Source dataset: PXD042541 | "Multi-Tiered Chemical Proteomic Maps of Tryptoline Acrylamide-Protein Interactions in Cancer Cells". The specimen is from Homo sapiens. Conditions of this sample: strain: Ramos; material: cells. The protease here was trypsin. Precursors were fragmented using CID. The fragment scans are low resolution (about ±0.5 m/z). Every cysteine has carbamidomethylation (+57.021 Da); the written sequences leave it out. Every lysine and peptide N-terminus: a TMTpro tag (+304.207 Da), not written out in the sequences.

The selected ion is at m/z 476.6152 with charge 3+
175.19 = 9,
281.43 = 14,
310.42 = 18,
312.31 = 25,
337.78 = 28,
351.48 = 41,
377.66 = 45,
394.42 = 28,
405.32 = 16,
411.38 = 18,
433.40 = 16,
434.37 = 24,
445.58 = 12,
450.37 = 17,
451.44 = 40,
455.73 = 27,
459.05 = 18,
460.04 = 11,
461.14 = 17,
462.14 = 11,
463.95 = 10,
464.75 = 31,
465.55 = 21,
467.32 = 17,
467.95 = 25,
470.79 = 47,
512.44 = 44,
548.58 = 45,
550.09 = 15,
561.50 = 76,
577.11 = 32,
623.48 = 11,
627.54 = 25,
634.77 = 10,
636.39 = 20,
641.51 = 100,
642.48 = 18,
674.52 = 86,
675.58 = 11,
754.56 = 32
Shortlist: {"GAQLLETVHR": 0.99}
PTMs: only the fixed ones; Molecular formula: C56[13C]7H107N17[15N]2O18; Mass error: +1.4 ppm; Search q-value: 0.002; Precursor neutral mass: 1426.824 Da; Cleavage: one end was not made by the enzyme
Marked peaks:
175.19 = 9 (y1),
281.43 = 14 (none),
310.42 = 18 (none),
312.31 = 25 (y2),
337.78 = 28 (none),
351.48 = 41 (none),
377.66 = 45 (y6^2),
394.42 = 28 (b5^2 or y3-NH3),
405.32 = 16 (a2),
411.38 = 18 (y3),
433.40 = 16 (b2),
434.37 = 24 (y7^2),
445.58 = 12 (none),
450.37 = 17 (none),
451.44 = 40 (none),
455.73 = 27 (none),
459.05 = 18 (b6^2),
460.04 = 11 (none),
461.14 = 17 (none),
462.14 = 11 (none),
463.95 = 10 (none),
464.75 = 31 (none),
465.55 = 21 (none),
467.32 = 17 (none),
467.95 = 25 (none),
470.79 = 47 (prec-H2O^3),
512.44 = 44 (y4),
548.58 = 45 (none),
550.09 = 15 (b8-H2O^2),
561.50 = 76 (b3),
577.11 = 32 (none),
623.48 = 11 (y5-H2O),
627.54 = 25 (b9^2),
634.77 = 10 (none),
636.39 = 20 (none),
641.51 = 100 (y5),
642.48 = 18 (y5+i),
674.52 = 86 (b4),
675.58 = 11 (b4+i),
754.56 = 32 (y6)